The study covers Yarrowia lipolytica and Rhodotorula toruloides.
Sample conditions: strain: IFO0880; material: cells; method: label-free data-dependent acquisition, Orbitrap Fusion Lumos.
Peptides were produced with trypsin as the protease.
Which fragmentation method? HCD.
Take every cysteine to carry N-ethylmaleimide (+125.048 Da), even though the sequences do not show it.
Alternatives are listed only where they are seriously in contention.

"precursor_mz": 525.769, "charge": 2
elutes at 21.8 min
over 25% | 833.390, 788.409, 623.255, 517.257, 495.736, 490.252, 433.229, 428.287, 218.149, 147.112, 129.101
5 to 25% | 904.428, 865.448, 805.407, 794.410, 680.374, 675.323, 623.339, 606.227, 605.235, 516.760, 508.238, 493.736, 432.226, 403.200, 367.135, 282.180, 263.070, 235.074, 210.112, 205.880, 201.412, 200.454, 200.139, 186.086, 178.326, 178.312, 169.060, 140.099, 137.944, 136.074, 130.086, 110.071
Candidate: ANANHDPLAK
Chance of being right: 99%
Also possible: nothing close
PTMs: none
Calculated mass: 1049.5254 Da
Explained intensity: 71%
Backbone bonds with an ion: 7 of 9
Precursor neutral mass: 1049.523 Da
Stretches of unproven order: H5-D6, P7-L8
Peaks accounted for: 110.071 -> imm(H) | 129.101 -> y1-H2O | 130.086 -> y1-NH3 | 147.112 -> y1 | 169.060 -> b2-NH3 | 186.086 -> b2 | 200.139 -> y2-H2O | 218.149 -> y2 | 282.180 -> internal PLA | 367.135 -> internal NHD | 428.287 -> y4 | 433.229 -> y8^2+ | 490.252 -> y9^2+ | 516.760 -> parent-H2O^2+ | 517.257 -> parent-NH3^2+ | 605.235 -> b6-H2O | 606.227 -> b6-NH3 | 623.255 -> b6 | 680.374 -> y6 | 794.410 -> y7 | 833.390 -> b8 | 865.448 -> y8 | 904.428 -> b9